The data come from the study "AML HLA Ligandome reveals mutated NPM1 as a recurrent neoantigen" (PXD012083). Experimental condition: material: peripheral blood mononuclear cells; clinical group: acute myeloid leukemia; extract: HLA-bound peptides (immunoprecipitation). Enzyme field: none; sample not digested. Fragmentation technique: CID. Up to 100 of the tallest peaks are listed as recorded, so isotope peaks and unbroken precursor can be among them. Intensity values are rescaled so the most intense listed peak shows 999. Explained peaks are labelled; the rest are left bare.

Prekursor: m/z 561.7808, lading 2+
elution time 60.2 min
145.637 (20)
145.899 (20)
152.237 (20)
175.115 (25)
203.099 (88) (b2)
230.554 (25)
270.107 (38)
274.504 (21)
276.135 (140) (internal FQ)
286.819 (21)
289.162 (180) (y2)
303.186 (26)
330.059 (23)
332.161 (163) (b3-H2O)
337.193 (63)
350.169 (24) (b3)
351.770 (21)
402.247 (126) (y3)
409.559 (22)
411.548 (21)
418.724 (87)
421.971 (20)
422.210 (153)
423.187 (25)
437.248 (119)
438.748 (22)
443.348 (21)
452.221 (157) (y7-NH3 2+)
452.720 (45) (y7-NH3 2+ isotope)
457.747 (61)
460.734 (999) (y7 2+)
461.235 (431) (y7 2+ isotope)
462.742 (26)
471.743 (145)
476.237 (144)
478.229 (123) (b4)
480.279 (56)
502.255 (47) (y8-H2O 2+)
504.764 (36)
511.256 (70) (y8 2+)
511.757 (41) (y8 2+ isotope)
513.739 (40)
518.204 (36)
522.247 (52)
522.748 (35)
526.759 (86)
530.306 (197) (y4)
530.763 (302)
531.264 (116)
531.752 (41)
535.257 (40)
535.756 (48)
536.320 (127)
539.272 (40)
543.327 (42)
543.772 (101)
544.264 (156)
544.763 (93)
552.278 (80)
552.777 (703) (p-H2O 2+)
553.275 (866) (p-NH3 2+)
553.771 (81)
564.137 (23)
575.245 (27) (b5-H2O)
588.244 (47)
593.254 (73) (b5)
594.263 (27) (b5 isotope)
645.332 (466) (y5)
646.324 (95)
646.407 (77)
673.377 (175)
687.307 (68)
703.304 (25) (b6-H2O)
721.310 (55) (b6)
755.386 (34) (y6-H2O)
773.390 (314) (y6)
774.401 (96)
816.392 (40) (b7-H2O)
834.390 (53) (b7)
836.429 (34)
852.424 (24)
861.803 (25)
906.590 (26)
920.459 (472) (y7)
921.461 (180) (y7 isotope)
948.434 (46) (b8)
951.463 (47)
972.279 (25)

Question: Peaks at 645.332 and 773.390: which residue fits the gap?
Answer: The separation is 128.058, consistent with glutamine (Q) at residue mass 128.059.

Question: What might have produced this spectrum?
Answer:
#1 TTFQDQLNR (firm, 99%)
Probable co-eluting peptide: ATDYHVRVY/2 at m/z 562.28, with 437.248 y3, 536.320 y4, 588.244 b5, 673.377 y5, 687.307 b6, 951.463 y7